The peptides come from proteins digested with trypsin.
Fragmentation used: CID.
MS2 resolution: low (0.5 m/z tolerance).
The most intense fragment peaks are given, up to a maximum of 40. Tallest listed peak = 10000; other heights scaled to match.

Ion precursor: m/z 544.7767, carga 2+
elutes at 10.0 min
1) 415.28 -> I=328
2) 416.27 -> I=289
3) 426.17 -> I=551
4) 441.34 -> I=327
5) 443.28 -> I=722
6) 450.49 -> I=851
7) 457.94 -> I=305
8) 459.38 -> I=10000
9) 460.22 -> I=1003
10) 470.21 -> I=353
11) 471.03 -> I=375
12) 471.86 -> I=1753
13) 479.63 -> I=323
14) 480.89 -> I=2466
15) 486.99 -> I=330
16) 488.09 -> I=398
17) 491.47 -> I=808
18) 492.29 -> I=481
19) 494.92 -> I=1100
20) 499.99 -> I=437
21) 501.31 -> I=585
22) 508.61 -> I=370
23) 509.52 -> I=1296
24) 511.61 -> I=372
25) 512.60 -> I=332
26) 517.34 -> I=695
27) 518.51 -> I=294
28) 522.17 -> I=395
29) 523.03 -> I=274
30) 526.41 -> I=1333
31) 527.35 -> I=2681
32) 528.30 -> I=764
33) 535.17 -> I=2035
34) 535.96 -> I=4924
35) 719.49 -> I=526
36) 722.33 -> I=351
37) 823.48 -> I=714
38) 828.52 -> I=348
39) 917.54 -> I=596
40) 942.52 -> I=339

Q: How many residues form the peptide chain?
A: 10 residues in total.

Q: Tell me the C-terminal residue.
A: Lysine [K].

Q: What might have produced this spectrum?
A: AGHTNFTVNK 0.99

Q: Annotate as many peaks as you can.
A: 443.28 (y4-H2O), 471.86 (b9^2 or y8-H2O^2), 480.89 (y8^2), 509.52 (y9^2), 535.96 (precursor-H2O^2), 722.33 (y6), 823.48 (y7), 828.52 (b8)